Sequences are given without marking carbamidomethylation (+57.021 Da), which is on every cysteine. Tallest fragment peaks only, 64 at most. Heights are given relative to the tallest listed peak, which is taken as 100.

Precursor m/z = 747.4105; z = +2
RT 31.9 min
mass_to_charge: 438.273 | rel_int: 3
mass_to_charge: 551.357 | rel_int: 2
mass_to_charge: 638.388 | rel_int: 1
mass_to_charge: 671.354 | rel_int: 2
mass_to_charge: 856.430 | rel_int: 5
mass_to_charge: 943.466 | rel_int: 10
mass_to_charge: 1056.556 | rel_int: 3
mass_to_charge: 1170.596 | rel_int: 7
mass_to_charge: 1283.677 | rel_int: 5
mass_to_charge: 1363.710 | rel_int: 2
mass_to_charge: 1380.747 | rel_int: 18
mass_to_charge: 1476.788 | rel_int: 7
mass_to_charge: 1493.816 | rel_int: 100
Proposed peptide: LPINLSGQYGYLR, 99%
Modified residues: none
Calculated mass: 1492.8038 Da
Precursor error: +1.8 ppm
Protein's organism: Phytophthora nicotianae
Order taken from the database: L1-P2, G7-Q8, Y9-R13
Annotation: y5 (671.354), y7 (856.430), y8 (943.466), y9 (1056.556), y10 (1170.596), y11 (1283.677), b4 (438.273), b5 (551.357), b6 (638.388), y12-NH3 (1363.710), precursor (1493.816)

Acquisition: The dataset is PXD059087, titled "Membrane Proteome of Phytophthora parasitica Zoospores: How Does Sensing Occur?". Taxon: Phytophthora nicotianae. Recorded for this sample: material: zoospore flagella membrane fraction; time: zoospore stage; medium: V8 liquid medium, then 2% water agar for 7 days, zoospores released in water; extract: membrane-enriched (Mem-PER), SDS-PAGE gel band in-gel tryptic digest. The proteins underwent trypsin digestion. Source instrument: timsTOF Pro.